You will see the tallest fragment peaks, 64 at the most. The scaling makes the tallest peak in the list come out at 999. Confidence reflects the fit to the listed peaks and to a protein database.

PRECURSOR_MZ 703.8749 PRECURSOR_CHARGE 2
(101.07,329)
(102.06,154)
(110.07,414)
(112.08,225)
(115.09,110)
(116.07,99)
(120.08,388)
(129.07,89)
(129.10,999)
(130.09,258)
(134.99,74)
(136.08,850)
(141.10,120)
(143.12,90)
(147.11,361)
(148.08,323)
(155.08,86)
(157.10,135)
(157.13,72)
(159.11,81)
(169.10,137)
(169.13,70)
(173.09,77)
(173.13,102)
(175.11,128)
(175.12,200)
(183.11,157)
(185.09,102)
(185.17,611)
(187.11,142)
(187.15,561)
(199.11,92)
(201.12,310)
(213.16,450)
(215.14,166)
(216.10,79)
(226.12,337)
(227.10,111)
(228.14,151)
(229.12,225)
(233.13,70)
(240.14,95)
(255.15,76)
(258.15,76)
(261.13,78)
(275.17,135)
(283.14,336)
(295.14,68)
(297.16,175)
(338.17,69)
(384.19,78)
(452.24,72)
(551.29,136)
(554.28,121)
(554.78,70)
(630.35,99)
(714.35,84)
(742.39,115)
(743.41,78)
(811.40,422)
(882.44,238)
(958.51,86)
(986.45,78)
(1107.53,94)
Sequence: LVSPQAPYFQEK [98%]
Modifications: none | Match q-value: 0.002 | Protein: 4Fe-4S ferredoxin (KsCSTR_40350, Q1Q7P0) | Observed mass: 1405.735 Da
Explained peaks: Imm-Q 101.07, Imm-E 102.06, Imm-F 120.08, y1-H2O 129.10, y1-NH3 130.09, Imm-Y 136.08, y1 147.11, a2 185.17, b2 213.16, y2-H2O 258.15, internal-PQA 297.16, internal-SPQA 384.19, y4 551.29, y9^2 554.28, y5 714.35, y6 811.40, y7 882.44

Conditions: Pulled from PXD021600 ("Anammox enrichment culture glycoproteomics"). Species in the dataset: Candidatus Kuenenia stuttgartensis and Candidatus Brocadia sapporoensis. Sample details: material: enrichment culture biomass. The protease here was trypsin. Note that the data were acquired on Q Exactive with HCD fragmentation.